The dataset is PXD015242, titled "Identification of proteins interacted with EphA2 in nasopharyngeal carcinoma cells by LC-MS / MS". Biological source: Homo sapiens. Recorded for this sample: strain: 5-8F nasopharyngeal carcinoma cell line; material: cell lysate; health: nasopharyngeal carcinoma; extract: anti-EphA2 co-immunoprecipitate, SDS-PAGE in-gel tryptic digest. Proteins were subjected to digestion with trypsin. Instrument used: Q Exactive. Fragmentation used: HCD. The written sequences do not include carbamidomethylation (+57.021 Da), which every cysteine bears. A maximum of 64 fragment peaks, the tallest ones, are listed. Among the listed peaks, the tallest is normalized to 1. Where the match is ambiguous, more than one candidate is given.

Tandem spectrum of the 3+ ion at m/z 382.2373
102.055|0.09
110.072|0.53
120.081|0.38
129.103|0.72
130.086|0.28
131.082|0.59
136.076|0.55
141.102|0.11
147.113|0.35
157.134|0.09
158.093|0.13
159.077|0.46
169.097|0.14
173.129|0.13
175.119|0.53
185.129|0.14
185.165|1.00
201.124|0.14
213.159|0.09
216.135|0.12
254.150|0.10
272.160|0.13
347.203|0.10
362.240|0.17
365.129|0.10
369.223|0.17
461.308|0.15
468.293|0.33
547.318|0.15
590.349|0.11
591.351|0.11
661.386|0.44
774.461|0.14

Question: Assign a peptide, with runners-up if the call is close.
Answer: VISALAEVSKK
Certainty: high

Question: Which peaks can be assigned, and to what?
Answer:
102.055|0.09 Imm-E
110.072|0.53 ?
120.081|0.38 ?
129.103|0.72 y1-H2O
130.086|0.28 y1-NH3
131.082|0.59 ?
136.076|0.55 ?
141.102|0.11 ?
147.113|0.35 y1
157.134|0.09 ?
158.093|0.13 ?
159.077|0.46 ?
169.097|0.14 ?
173.129|0.13 ?
175.119|0.53 ?
185.129|0.14 ?
185.165|1.00 a2
201.124|0.14 ?
213.159|0.09 b2
216.135|0.12 ?
254.150|0.10 internal ISA-H2O
272.160|0.13 internal ISA
347.203|0.10 ?
362.240|0.17 y3
365.129|0.10 ?
369.223|0.17 ?
461.308|0.15 y4
468.293|0.33 ?
547.318|0.15 ?
590.349|0.11 y5
591.351|0.11 ?
661.386|0.44 y6
774.461|0.14 y7

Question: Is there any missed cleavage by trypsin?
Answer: No cut occurred after K10, so the count is 1.

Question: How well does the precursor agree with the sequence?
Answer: Referenced to the computed m/z of 382.2361, the error is +3.3 ppm.

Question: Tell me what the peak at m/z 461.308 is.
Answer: m/z 461.308 is y4: the last 4 residues (VSKK), charge 1+.